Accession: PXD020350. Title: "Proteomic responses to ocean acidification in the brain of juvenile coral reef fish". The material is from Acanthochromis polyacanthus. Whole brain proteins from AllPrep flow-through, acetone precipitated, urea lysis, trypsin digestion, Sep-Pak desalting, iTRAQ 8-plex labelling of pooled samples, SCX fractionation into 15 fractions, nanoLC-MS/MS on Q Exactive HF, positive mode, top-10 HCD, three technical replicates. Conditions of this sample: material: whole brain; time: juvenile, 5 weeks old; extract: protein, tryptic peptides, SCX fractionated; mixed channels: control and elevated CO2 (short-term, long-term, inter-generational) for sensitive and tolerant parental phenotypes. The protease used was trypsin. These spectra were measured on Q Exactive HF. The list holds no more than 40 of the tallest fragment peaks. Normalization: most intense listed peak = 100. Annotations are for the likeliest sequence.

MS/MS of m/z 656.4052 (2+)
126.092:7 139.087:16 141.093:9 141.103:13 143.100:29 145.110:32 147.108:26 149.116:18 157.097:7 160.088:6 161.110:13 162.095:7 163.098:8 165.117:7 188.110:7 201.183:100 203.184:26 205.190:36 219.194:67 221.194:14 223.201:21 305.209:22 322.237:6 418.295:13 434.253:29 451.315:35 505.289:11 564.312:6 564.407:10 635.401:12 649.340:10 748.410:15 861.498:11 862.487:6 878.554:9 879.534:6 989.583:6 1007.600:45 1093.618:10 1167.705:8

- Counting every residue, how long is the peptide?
  Its length is 7 residues.

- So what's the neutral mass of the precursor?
  1310.796 Da [(m/z − 1.00728) × 2].

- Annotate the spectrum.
  451.32 → y1 +K(itraq8)
878.55 → y6
434.25 → b1 +(itraq8)-E
505.29 → b2 +A
649.34 → b4 +SG
748.41 → b5 +V
861.50 → b6 +L
305.21 → cleaved tag

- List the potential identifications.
  (itraq8)-EASGVLK(itraq8)
Conf.: 99%